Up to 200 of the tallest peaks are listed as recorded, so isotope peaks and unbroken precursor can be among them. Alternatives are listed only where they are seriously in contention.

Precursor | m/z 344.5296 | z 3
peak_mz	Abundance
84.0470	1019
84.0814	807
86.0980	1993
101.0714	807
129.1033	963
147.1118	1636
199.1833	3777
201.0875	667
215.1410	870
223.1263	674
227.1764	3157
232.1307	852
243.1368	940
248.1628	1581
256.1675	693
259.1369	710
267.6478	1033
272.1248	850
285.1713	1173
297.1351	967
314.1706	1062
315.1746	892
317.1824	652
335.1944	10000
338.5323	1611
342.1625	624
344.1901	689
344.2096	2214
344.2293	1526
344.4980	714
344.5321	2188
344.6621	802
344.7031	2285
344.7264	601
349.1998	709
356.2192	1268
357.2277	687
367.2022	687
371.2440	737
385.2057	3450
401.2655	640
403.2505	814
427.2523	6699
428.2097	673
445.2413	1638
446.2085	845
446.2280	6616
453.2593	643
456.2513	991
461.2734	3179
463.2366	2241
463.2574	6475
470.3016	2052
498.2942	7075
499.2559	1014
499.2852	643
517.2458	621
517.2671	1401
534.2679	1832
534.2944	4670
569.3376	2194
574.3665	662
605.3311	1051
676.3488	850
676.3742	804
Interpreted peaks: 147.1118 (y1+ +K); 248.1628 (y2+ +T); 335.1944 (y3+ +S); 463.2574 (y4+ +Q); 232.1307 (y4++); 534.2944 (y5+ +A); 267.6478 (y5++); 605.3311 (y6+ +A); 676.3742 (y7+ +A); 227.1764 (b2+ +LL); 356.2192 (b3+ +E); 427.2523 (b4+ +A); 498.2942 (b5+ +A); 569.3376 (b6+ +A); 129.1033 (y1-H2O+); 317.1824 (y3-H2O+); 445.2413 (y4-H2O+); 446.2280 (y4-NH3+); 223.1263 (y4-H2O++); 517.2671 (y5-NH3+); 259.1369 (y5-NH3++); 199.1833 (a2+); 470.3016 (a5+); 338.5323 (precursor-H2O+++); 344.5321 (precursor+++); 201.0875 (internal EA); 215.1410 (internal LE-CO); 243.1368 (internal LE); 272.1248 (internal EAA); 314.1706 (internal LEA); 84.0814 (imm K-NH3); 86.0980 (imm L/I); 101.0714 (imm Q)
Candidate peptides: {"LLEAAAQSTK": "confident"}
Modifications: none; Chemical formula: C44H78N12O16; Calculated monoisotopic mass: 1030.5659 Da; Precursor error: +1.1 ppm; Bonds covered: 8 of 9; Protein match: Plectin (PLEC, Q15149); Protein positions: 4600-4609; Taxon: Homo sapiens; Measured neutral mass: 1030.567 Da; Order not fixed by the main ion series: none

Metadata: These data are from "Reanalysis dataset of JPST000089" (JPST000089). Sampled organism(s): Homo sapiens. Fibroblast protein digest analysed without prefractionation on a 2 m monolithic silica C18 capillary column, TripleTOF 5600; searched with ProteinPilot, X!Tandem and Comet against UniProt/Swiss-Prot human, 1% FDR by target-decoy. Sample conditions: strain: TIG-120; material: dermal fibroblast cells. Enzyme: trypsin. The instrument used was TripleTOF 5600.